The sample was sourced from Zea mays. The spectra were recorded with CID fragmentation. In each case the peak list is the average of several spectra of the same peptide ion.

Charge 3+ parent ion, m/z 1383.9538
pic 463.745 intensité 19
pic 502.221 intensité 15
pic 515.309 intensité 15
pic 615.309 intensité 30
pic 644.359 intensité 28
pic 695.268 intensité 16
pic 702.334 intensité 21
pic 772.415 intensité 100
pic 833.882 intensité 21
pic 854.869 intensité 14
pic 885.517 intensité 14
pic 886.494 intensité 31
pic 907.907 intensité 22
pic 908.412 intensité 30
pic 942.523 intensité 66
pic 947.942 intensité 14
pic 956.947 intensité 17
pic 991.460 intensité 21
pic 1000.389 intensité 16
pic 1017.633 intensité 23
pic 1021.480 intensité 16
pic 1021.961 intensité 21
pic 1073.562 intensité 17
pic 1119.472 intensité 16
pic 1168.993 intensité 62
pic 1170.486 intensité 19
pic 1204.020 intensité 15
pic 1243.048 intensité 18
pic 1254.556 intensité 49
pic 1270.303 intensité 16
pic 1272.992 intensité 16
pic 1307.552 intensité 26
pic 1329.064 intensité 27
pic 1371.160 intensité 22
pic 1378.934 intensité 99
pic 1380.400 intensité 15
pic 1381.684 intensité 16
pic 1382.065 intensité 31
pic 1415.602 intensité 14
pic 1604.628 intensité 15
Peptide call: MQELLSTGETEEFFTSYDEVFESFDDMGLQENLLR, probability 0.90
Modifications: none; Share of listed intensity explained: 41%; Backbone bonds with an ion: 14 of 34; Order taken from the database: M1-L4, T7-F14, S16-D18, V20-F21, E22-D26, N32-R35
Annotated peaks: 502.221 is b(4) | 515.309 is y(4) | 615.309 is b(5) | 644.359 is y(5) | 702.334 is b(6) | 772.415 is y(6) | 833.882 is y(14)^2+ | 885.517 is y(7) | 942.523 is y(8) | 947.942 is y(16)-18^2+ | 956.947 is y(16)^2+ | 1021.480 is y(17)^2+ | 1073.562 is y(9) | 1204.020 is y(20)^2+ | 1254.556 is y(21)^2+